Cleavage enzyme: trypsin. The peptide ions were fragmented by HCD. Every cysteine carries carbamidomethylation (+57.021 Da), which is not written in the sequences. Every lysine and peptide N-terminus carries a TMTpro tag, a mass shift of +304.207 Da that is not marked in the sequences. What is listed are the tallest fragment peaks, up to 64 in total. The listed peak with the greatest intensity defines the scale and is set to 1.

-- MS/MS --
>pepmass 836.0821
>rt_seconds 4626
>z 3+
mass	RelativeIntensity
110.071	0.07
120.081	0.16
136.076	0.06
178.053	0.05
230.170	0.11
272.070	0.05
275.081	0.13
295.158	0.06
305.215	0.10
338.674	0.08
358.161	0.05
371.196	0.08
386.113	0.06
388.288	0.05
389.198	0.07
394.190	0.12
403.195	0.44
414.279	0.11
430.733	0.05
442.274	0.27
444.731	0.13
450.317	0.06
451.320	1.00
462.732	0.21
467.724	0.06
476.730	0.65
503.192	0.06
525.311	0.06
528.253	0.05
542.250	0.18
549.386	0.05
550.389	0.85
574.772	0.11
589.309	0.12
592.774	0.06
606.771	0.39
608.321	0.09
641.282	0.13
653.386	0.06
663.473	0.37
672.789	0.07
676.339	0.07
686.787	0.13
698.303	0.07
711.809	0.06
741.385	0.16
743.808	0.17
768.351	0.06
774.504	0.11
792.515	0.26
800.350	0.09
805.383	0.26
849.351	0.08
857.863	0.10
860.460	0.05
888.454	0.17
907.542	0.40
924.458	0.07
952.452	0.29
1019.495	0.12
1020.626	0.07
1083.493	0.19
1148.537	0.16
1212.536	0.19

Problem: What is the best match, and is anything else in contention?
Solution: HM[+15.9949]SEFMECNLDELVK - 99%

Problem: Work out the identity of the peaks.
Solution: {"y1": 451.320, "y2": 550.389, "b5^2": 476.730, "b4^2": 403.195, "y5": 907.542, "b7^2": 606.771, "y3": 663.473, "b5": 952.452, "b1": 442.274, "y4": 792.515, "b4": 805.383, "b6": 1083.493, "b7": 1212.536, "b6^2": 542.250, "b9^2": 743.808, "b5-CH4SO": 888.454, "b4-CH4SO": 741.385, "b7-CH4SO": 1148.537, "imm F": 120.081, "b8^2": 686.787, "internal CN": 275.081, "b6-CH4SO": 1019.495, "b4-H2O^2": 394.190, "b2": 589.309, "y4-H2O": 774.504, "a1": 414.279, "tag ion": 305.215, "b11^2": 857.863, "b10^2": 800.350, "b3^2": 338.674, "b11-NH3^2": 849.351, "y6": 1020.626, "imm H": 110.071, "b3": 676.339, "a5": 924.458, "b2^2": 295.158, "b5-H2O^2": 467.724, "internal CNLD": 503.192, "b2-CH4SO": 525.311, "internal LDE": 358.161}

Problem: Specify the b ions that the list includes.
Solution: b1, b2, b3, b4, b5, b6, b7, b8, b9, b10 and b11.